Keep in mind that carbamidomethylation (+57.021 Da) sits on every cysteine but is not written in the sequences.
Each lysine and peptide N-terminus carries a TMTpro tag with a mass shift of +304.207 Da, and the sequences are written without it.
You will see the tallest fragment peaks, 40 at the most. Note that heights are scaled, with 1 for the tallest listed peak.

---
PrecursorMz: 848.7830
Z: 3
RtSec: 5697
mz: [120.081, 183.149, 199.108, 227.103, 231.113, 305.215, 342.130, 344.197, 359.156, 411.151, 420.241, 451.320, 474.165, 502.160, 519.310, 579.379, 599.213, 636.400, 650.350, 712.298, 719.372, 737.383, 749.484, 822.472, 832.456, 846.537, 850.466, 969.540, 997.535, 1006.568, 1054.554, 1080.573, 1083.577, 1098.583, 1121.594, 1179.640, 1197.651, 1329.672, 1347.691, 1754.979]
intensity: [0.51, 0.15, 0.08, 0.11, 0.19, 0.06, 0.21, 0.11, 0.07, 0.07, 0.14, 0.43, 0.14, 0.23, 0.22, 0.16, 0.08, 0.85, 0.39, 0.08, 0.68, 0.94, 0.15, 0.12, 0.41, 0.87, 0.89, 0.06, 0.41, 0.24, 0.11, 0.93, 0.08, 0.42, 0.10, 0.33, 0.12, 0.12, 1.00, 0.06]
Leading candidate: DVMSLFTVPEDCPIGQK [99%]
Mods: only the fixed ones; Mass error: +0.4 ppm; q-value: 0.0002; Taxon: Rattus norvegicus; Precursor neutral mass: 2543.327 Da
Identified fragments: 451.32 (y1), 579.38 (y2), 636.40 (y3), 749.48 (y4), 846.54 (y5), 1006.57 (y6), 1121.59 (y7), 1347.69 (y9), 420.24 (b1), 519.31 (b2), 650.35 (b3), 737.38 (b4), 850.47 (b5), 997.54 (b6), 1098.58 (b7), 1197.65 (b8), 1329.67 (y9-H2O), 719.37 (b4-H2O), 832.46 (b5-H2O), 1080.57 (b7-H2O), 1179.64 (b8-H2O), 822.47 (a5), 969.54 (a6), 199.11 (internal PE-CO), 227.10 (internal PE), 342.13 (internal PED), 502.16 (internal PEDC), 599.21 (internal PEDCP), 712.30 (internal PEDCPI), 120.08 (Imm-F), 305.22 (tag ion)

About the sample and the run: Source organism: Rattus norvegicus. Digestion: trypsin. MS instrument: Q Exactive HF.